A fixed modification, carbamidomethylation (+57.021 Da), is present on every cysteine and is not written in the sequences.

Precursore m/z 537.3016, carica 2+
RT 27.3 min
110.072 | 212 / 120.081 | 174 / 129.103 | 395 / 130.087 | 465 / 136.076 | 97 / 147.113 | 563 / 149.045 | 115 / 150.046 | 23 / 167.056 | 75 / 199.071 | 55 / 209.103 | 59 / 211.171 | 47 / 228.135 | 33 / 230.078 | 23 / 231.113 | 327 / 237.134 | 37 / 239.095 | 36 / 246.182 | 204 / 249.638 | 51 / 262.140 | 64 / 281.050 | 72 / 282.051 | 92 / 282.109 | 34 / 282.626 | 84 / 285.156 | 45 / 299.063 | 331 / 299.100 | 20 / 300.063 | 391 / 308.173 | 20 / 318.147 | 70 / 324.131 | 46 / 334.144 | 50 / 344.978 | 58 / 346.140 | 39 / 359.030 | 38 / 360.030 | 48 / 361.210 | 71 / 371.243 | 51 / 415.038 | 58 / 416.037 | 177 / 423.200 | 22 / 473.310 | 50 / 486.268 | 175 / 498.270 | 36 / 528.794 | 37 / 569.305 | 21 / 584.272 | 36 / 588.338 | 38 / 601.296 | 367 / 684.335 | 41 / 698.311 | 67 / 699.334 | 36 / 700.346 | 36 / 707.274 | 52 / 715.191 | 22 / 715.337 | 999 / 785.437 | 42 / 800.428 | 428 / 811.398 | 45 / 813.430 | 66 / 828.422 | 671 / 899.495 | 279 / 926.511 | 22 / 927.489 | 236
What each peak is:
129.103  y1-H2O
130.087  y1-NH3
147.113  y1
228.135  int(NL)
230.078  int(DN)
246.182  y2
371.243  b3
473.310  y4
486.268  b4
528.794  parent-NH3^2
584.272  b5-NH3
588.338  y5
601.296  b5
698.311  b6-NH3
715.337  b6
800.428  a7
811.398  b7-NH3
828.422  b7
899.495  a8
927.489  b8
Candidate: RTIDDNLVK, 0.99
Calculated monoisotopic mass: 1072.5877 Da
Share of listed intensity explained: 60%
Backbone bonds with an ion: 6 of 8
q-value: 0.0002
Source protein: Hydrolase, HAD superfamily, subfamily IIB (CD630_14100, Q18BS7)
Location: 81-89
Measured neutral mass: 1072.589 Da
Order not fixed by the main ion series: R1-I3

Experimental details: The sample was obtained from Clostridioides difficile 630. The study characterises CotL, a spore coat protein of Clostridioides difficile needed for assembly of the spore coat and exosporium. Shotgun proteomics of purified spores was used to identify spore proteins. Only one run, from strain 630 spores, is deposited here. Experimental condition: strain: 630; material: spores; extract: total spore proteins, urea 8 M. The peptides come from proteins digested with trypsin. Acquired on Q Exactive HF with HCD.